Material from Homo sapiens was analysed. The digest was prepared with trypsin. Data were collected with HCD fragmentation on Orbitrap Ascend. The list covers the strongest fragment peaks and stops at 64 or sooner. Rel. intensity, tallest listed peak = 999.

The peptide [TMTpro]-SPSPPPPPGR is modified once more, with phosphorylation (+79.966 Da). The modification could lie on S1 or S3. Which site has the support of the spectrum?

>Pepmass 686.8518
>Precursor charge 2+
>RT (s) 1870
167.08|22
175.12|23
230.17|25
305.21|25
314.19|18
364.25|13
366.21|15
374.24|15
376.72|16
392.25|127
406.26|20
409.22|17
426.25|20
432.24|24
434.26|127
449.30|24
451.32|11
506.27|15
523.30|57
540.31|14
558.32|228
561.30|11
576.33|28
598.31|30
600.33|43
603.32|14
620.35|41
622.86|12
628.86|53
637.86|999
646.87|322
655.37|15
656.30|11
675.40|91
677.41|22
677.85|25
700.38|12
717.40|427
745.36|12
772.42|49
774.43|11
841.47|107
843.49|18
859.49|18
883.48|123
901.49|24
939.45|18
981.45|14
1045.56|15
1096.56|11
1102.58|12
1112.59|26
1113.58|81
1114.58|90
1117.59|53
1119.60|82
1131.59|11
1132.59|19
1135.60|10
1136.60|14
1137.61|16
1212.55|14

It is S3, and not S1, that fits b1 at 392.25 and y9 at 981.45. The location is S3: [TMTpro]-SPS[Phospho]PPPPPGR.

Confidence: 99%
Labelled peaks:
  637.86 precursor-H3PO4++
  717.40 y7
  558.32 b3-H3PO4
  392.25 b1
  883.48 y9-H3PO4
  523.30 y5
  620.35 y6
  305.21 tag ion
  677.85 precursor-H2O++
  175.12 y1
  426.25 y4
  409.22 y4-NH3
  655.37 b4-H3PO4
  506.27 y5-NH3
  603.32 y6-NH3
  981.45 y9
  364.25 a1
  700.38 y7-NH3
  656.30 b3